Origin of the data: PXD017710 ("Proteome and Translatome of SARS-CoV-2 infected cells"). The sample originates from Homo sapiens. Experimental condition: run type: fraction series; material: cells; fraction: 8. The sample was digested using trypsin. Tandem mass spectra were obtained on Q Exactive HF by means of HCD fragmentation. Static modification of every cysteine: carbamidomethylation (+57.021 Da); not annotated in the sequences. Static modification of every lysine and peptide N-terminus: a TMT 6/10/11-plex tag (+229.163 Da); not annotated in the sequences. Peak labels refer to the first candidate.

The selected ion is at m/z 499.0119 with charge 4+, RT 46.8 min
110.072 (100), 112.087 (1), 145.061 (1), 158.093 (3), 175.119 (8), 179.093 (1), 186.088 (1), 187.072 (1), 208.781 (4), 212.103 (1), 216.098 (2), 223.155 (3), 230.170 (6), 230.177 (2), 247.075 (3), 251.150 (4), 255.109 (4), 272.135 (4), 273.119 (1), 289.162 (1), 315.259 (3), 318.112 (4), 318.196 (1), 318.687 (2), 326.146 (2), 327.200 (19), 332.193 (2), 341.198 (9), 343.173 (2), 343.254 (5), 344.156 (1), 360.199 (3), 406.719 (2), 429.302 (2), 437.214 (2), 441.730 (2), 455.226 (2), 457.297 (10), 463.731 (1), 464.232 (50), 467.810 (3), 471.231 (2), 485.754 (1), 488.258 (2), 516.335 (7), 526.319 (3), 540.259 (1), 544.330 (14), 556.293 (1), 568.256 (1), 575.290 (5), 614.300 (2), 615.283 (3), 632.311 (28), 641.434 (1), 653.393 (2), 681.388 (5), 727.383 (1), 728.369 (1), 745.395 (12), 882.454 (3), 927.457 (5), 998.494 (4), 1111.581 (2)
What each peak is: y(1) +R (175.119), y(2) +N (289.162), y(3) +A (360.199), y(4) +Q (488.258), y(5) +S (575.290), y(6) +G (632.311), y(7) +L (745.395), y(8) +H (882.454), y(8)++ (441.730), b(1) +L (343.254), b(2) +N (457.297), b(3) +S (544.330), b(4) +H (681.388), b(4)++ (341.198), b(5)++ +M (406.719), b(6) +N(deam) (927.457), b(6)++ (464.232), b(7) +A (998.494), b(8) +L (1111.581), b(8)++ (556.293), y(1)-NH3 (158.093), y(2)-NH3 (272.135), y(3)-NH3 (343.173), y(4)-NH3 (471.231), y(6)-H2O (614.300), y(6)-NH3 (615.283), y(7)-H2O (727.383), y(7)-NH3 (728.369), b(3)-H2O (526.319), b(4)-H2O++ (332.193), b(6)-H2O++ (455.226), a(1) (315.259), a(2) (429.302), a(3) (516.335), a(4) (653.393), internal GS (145.061), internal AN (186.088), internal N(deam)A (187.072), internal SQ (216.098), internal LH-CO (223.155), internal MN(deam) (247.075), internal LH (251.150), internal GSQ-H2O (255.109), internal GSQ (273.119), internal MN(deam)A (318.112), internal GSQA (344.156), internal N(deam)ALH (437.214), immonium H (110.072), immonium R-NH3 (112.087), whole tag (230.170)
Assignment: LNSHMN(deam)ALHLGSQANR
How sure: secure, 99%
Modifications: deamidation on N6
Error: +1.1 ppm
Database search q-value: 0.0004
Order not fixed by the main ion series: none